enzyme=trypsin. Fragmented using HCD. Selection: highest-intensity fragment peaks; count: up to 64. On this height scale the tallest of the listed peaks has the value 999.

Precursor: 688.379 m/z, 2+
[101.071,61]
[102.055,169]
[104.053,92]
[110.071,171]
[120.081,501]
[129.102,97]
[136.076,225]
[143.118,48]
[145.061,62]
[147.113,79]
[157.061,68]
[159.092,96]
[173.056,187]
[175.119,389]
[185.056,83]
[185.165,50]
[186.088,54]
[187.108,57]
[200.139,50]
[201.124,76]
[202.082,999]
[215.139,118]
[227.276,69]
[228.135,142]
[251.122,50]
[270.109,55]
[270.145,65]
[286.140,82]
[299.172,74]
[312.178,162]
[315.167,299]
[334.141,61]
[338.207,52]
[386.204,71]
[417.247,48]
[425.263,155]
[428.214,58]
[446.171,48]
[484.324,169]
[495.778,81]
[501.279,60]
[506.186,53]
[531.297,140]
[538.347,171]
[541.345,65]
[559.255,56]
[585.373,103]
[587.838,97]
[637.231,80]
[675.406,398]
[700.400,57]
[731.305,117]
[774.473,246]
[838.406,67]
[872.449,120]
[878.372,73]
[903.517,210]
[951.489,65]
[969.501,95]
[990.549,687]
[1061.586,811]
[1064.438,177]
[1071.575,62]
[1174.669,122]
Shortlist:
#1 SNIASEVHLIHR (confidence 99%)
PTMs: none; Share of listed intensity explained: 61%; Neutral mass: 1374.743 Da; Order not fixed by the main ion series: S1-N2
Peaks accounted for:
- y1 +R, 175.119
- y2 +H, 312.178
- y3 +I, 425.263
- y4 +L, 538.347
- y5 +H, 675.406
- y6 +V, 774.473
- y7 +E, 903.517
- y8 +S, 990.549
- y8^2, 495.778
- y9 +A, 1061.586
- y9^2, 531.297
- y10 +I, 1174.669
- y10^2, 587.838
- b2 +SN, 202.082
- b3 +I, 315.167
- b4 +A, 386.204
- b8, 838.406
- b9 +L, 951.489
- b2-NH3, 185.056
- internal-NI-CO, 200.139
- internal-NI, 228.135
- internal-NIA, 299.172
- immonium E, 102.055
- immonium H, 110.071